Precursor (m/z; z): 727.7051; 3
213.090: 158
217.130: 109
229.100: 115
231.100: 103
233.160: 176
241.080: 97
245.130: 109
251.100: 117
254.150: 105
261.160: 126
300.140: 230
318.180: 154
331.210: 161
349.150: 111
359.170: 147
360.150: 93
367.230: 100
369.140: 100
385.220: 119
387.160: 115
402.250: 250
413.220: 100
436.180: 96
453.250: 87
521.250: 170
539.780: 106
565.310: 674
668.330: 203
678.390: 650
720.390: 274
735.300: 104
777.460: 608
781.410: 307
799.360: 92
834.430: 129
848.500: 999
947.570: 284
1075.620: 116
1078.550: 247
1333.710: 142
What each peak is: 331.210 = y3 +GVR | 402.250 = y4 +A | 565.310 = y5 +Y | 678.390 = y6 +I | 777.460 = y7 +V | 848.500 = y8 +A | 947.570 = y9 +V | 1075.620 = y10 +Q | 1333.710 = y12 +EE | 349.150 = b3 +GQY | 436.180 = b4 +S | 735.300 = b7 +PMA | 385.220 = y4-17 | 229.100 = int(PM) | 251.100 = int(YS) | 300.140 = int(PMA) | 413.220 = int(PMAI)
Match: GQYSPMAIEEQVAVIYAGVR
Estimated confidence: 99%
Modifications: none
Error: -0.1 ppm
Explained intensity: 60%
Backbone bonds with an ion: 12 of 19
Precursor neutral mass: 2180.093 Da
Specificity: one end was not made by the enzyme

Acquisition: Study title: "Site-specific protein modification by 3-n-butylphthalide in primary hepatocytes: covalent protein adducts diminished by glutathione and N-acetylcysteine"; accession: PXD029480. Sample organism: Rattus norvegicus. The digestion used trypsin. Data acquired on Q Exactive HF-X.